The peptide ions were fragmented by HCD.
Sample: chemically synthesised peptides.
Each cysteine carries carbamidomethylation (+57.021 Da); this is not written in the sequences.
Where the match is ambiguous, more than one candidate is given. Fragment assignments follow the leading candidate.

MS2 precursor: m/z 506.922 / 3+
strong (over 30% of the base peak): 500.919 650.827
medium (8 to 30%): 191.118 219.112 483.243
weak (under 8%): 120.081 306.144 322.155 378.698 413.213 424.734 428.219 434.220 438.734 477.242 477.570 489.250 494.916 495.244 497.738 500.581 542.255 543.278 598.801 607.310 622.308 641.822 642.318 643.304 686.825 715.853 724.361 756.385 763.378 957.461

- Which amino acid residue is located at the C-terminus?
  Lysine, i.e. K.

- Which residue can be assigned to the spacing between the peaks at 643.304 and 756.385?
  The observed gap, 113.081, agrees with the residue mass of leucine or isoleucine (L/I), 113.084.

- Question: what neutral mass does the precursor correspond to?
  1517.744 Da; that is (m/z − 1.00728) times 3.

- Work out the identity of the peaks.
  y3 +HEK (413.213); y4 +E (542.255); y5 +T (643.304); y5^2 (322.155); y6 +L (756.385); y6^2 (378.698); y8 +SN (957.461); y9^2 +K (543.278); y10^2 +Q (607.310); y11^2 +S (650.827); y11^3 (434.220); y12^2 +F (724.361); y12^3 (483.243); b2 +AF (219.112); b3 +S (306.144); b7 (763.378); b8^2 +L (438.734); b9^2 +T (489.250); b11^2 +EH (622.308); b12^2 +E (686.825); y10-NH3^2 (598.801); y11-H2O^2 (641.822); y11-NH3^2 (642.318); y12-NH3^2 (715.853); a2 (191.118); p-H2O^3 (500.919); imm(F) (120.081)

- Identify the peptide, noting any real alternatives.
  AFSQKSNLTEHEK (firm, 99%)